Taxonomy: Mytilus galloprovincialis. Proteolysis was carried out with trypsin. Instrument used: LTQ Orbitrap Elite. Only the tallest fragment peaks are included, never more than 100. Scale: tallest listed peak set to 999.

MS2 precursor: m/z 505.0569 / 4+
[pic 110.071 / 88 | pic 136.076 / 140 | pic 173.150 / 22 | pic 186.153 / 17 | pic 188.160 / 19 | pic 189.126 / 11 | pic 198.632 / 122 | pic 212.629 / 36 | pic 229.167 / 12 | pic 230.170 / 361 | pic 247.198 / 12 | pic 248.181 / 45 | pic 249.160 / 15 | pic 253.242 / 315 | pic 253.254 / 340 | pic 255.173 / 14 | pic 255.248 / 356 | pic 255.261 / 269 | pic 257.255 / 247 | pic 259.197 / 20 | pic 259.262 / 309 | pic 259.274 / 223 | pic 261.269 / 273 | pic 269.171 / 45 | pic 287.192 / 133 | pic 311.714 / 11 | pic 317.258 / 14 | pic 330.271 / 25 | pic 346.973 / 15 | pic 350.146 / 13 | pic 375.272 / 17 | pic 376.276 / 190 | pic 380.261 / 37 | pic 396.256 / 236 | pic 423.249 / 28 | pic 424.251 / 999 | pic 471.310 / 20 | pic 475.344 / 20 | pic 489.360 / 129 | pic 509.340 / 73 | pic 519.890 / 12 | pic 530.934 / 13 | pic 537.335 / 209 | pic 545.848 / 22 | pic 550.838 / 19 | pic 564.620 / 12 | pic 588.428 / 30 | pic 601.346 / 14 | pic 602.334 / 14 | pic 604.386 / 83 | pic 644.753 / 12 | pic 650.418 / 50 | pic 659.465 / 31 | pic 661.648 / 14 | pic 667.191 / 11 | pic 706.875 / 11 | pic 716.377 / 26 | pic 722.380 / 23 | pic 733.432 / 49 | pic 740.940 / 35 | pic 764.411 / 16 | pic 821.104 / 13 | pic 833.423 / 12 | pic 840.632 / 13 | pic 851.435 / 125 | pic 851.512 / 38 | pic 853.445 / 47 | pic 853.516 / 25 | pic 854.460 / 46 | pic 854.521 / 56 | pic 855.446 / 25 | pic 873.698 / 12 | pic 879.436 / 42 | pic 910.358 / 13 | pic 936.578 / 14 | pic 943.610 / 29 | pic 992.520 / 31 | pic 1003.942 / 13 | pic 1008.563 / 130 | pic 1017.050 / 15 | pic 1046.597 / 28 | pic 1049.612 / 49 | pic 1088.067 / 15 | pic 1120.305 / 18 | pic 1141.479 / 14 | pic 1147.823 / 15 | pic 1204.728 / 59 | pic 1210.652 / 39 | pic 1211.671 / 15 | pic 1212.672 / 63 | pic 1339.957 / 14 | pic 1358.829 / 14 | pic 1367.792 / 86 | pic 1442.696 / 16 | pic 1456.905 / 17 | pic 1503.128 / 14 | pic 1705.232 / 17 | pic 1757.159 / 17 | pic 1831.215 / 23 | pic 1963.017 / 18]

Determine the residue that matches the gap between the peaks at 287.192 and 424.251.
The observed gap, 137.059, agrees with the residue mass of histidine (H), 137.059.

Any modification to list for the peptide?
Yes, modified as follows: a TMT 6/10/11-plex tag on the N-terminus, a TMT 6/10/11-plex tag on K7 and a TMT 6/10/11-plex tag on K11.

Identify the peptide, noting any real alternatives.
(+229.16)-GHILYNK(+229.16)EDIK(+229.16)
Certainty: high, 99%

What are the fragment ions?
y1 (376.276) | y2 (489.360) | y3 (604.386) | y4 (733.432) | y5 2+ (545.848) | y6 (1204.728) | y7 (1367.792) | y8 2+ (740.940) | b1 (287.192) | b2 (424.251) | b2 2+ (212.629) | b3 (537.335) | b3 2+ (269.171) | b4 (650.418) | a1 (259.197) | a2 (396.256) | a3 (509.340) | internal NK(+229.16)E (601.346) | internal K(+229.16)ED (602.334) | internal NK(+229.16)ED (716.377) | internal YNK(+229.16)E (764.411) | imm(H) (110.071) | imm(Y) (136.076) | tag ion (230.170)

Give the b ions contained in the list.
b1, b2, b3 and b4.

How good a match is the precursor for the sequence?
The calculated m/z equals 505.0567; accordingly, the error equals +0.4 ppm.

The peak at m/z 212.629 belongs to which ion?
Identity of m/z 212.629: b2 2+ - the first 2 residues (GH), charge 2+.